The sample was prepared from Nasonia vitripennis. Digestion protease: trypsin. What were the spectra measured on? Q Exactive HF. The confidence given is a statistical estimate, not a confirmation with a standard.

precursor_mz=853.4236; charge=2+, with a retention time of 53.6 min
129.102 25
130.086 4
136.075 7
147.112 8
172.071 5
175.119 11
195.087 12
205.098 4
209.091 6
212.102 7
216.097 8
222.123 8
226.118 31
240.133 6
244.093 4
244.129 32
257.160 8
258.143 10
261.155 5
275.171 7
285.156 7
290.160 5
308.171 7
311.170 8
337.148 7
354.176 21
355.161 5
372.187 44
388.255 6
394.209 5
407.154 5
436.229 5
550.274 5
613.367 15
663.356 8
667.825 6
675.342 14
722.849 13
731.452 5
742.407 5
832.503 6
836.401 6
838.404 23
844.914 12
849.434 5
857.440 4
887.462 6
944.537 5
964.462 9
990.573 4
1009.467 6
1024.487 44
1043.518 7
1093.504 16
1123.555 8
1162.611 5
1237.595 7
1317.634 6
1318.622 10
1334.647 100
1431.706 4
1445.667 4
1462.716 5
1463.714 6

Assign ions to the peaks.
175.119 y1 +R, 675.342 y6, 838.404 y7 +Y, 1024.487 y8 +W, 1123.555 y9 +V, 1237.595 y10 +N, 1334.647 y11 +P, 667.825 y11^2, 1462.716 y12 +Q, 244.129 b2 +DK, 372.187 b3 +Q, 1445.667 y12-NH3, 722.849 y12-H2O^2, 226.118 b2-H2O, 354.176 b3-H2O, 355.161 b3-NH3, 172.071 internal-NG, 212.102 internal-PN, 257.160 internal-KQ, 285.156 internal-LNG, 311.170 internal-PNV, 136.075 immonium Y, 1463.714 y12 iso1

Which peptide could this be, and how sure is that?
DKQPNVWYSLNGER
P(correct): 90%

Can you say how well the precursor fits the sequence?
The calculated m/z is 853.4183, so the error is +6.2 ppm.